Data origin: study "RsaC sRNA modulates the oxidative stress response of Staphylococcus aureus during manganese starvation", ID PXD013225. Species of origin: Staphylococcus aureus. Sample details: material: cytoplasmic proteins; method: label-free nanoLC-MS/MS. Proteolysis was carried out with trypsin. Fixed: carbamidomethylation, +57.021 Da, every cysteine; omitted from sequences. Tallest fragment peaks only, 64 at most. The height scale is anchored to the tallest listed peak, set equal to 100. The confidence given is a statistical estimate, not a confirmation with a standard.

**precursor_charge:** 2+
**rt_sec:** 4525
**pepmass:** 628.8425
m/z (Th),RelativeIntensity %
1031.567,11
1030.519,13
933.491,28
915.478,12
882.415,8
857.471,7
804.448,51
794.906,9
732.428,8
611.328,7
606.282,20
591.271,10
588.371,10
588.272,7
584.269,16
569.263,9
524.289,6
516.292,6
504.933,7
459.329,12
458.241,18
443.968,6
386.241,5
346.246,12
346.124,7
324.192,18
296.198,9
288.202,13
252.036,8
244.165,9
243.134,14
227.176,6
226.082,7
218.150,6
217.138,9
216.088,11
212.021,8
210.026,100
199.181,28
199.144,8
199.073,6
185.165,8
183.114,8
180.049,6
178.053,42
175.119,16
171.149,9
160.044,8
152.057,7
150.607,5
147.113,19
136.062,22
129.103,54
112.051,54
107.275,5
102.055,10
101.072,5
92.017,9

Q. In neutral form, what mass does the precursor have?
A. With 1.00728 as the proton mass, (m/z − 1.00728) × 2 = 1255.670 Da.

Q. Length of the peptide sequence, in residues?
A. The peptide is 11 residues long.

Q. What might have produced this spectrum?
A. [-17.0265]-QVIESEELKAK (confident)

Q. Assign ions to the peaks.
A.
- 101.072: imm(Q)
- 102.055: imm(E)
- 129.103: y1-H2O
- 147.113: y1
- 183.114: a2
- 218.150: y2
- 296.198: a3
- 324.192: b3
- 346.124: internal-ESE
- 346.246: y3
- 458.241: y8-H2O++
- 459.329: y4
- 588.371: y5
- 804.448: y7
- 915.478: y8-H2O
- 933.491: y8

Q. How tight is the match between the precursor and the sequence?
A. The calculated m/z equals 628.8403; accordingly, the error equals +3.5 ppm.

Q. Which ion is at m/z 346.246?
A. The peak at m/z 346.246 is y3: the last 3 residues (KAK), charge 1+.

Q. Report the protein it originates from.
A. UDP-N-acetylmuramoylalanine--D-glutamate ligase (murD, P0A091), residues 227 to 237; it is shared, with other genes numbering 1.

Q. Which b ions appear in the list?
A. b3.